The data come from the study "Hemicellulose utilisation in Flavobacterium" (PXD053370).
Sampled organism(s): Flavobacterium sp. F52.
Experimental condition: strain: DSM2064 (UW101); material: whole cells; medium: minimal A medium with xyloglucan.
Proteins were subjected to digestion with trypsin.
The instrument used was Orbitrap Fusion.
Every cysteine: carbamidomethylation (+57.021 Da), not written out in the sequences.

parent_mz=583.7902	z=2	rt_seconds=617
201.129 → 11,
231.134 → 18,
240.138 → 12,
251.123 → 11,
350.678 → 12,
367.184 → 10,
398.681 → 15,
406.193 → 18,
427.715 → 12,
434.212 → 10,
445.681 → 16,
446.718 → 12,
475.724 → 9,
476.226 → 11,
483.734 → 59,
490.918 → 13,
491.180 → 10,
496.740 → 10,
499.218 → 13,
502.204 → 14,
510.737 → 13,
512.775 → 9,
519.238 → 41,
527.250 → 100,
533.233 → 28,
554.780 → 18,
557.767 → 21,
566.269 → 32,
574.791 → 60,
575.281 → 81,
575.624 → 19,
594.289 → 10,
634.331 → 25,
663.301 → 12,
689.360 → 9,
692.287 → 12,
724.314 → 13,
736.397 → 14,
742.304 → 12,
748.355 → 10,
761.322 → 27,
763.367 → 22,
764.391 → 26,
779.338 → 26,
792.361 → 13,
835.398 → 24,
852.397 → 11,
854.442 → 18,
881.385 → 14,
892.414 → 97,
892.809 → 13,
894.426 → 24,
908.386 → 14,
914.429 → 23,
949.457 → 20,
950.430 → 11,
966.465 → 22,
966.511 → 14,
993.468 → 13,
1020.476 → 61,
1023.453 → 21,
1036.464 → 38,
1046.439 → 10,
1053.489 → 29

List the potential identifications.
LSNYREEQK [near certain]

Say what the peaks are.
434.212 [int NYR]; 446.718 [b7++]; 483.734 [y7++]; 510.737 [b8++]; 527.250 [y8++]; 574.791 [prec-H2O++]; 575.281 [prec-NH3++]; 634.331 [b5]; 689.360 [y5]; 763.367 [b6]; 835.398 [y6-NH3]; 892.414 [b7]; 966.465 [y7]; 1020.476 [b8]; 1036.464 [y8-NH3]; 1053.489 [y8]

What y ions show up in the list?
y5, y7 and y8.

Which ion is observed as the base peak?
The peak at m/z 527.250 is y8++: the last 8 residues (SNYREEQK), charge 2+.